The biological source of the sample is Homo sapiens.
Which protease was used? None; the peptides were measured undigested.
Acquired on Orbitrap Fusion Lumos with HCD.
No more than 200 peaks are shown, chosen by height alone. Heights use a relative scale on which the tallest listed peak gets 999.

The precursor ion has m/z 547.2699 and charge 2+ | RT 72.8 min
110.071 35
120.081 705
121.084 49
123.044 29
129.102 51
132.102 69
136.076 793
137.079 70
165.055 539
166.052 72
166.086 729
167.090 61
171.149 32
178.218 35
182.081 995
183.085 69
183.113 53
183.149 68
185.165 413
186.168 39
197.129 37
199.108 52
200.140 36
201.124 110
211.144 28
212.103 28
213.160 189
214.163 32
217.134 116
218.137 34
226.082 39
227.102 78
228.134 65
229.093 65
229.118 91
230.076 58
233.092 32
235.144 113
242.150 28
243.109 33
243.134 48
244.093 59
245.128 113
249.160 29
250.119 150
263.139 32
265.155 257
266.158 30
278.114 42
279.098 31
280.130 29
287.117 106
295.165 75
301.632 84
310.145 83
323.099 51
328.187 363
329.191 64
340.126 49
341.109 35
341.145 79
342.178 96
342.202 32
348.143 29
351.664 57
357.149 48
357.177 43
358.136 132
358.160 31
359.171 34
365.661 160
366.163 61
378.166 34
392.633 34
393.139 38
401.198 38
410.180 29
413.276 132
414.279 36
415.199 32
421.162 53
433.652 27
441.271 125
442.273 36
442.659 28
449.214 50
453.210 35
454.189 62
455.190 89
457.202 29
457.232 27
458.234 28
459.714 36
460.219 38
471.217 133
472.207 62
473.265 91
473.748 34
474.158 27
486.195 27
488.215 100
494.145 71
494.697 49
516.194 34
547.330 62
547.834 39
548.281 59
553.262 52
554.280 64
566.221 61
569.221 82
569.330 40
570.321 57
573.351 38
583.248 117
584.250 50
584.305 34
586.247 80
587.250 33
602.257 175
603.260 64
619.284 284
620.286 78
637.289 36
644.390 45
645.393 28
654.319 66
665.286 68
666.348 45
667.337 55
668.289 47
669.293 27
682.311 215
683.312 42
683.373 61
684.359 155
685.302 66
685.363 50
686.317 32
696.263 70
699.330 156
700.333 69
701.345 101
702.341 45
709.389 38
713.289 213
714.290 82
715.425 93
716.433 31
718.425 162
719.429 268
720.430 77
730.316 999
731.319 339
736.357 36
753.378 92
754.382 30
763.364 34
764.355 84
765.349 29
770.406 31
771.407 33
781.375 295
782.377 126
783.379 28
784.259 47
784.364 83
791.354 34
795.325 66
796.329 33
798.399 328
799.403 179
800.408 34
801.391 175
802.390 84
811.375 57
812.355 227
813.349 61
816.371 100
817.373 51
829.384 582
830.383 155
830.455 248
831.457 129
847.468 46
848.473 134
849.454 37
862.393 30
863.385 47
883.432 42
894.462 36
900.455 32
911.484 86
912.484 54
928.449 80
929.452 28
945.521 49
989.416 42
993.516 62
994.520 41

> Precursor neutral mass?
1092.525 Da [(m/z − 1.00728) × 2].

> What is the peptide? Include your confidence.
1) FPNENQVVF - 99%

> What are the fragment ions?
F immonium at 120.081, F immonium 13C at 121.084, y1 at 166.086, y1 13C at 167.090, a2 at 217.134, a2 13C at 218.137, b2 at 245.128, y2 at 265.155, y2 13C at 266.158, int(NEN-H2O) at 340.126, int(PNE) at 341.145, int(NQV) at 342.178, int(NEN) at 358.136, b3 at 359.171, int(PNEN) at 455.190, a4 at 460.219, int(ENQV) at 471.217, int(NENQ) at 486.195, b4 at 488.215, int(PNENQ) at 583.248, int(PNENQ) 13C at 584.250, b5 at 602.257, b5 13C at 603.260, int(PNENQV) at 682.311, int(PNENQV) 13C at 683.312, b6-NH3 at 713.289, b6-NH3 13C at 714.290, b6 at 730.316, b6 13C at 731.319, a7 at 801.391, a7 13C at 802.390, b7-H2O at 811.375, b7-NH3 at 812.355, b7 at 829.384, b7 13C at 830.383, a8 at 900.455, b8 at 928.449, b8 13C at 929.452

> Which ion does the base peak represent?
The signal at m/z 730.316 corresponds to b6, namely the first 6 residues (FPNENQ), charge 1+.

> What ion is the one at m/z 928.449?
The signal at m/z 928.449 corresponds to b8, namely the first 8 residues (FPNENQVV), charge 1+.

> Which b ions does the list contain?
b2, b3, b4, b5, b6, b7 and b8.

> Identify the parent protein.
Endoplasmic reticulum resident protein 44 (ERP44, Q9BS26), residues 79 to 87.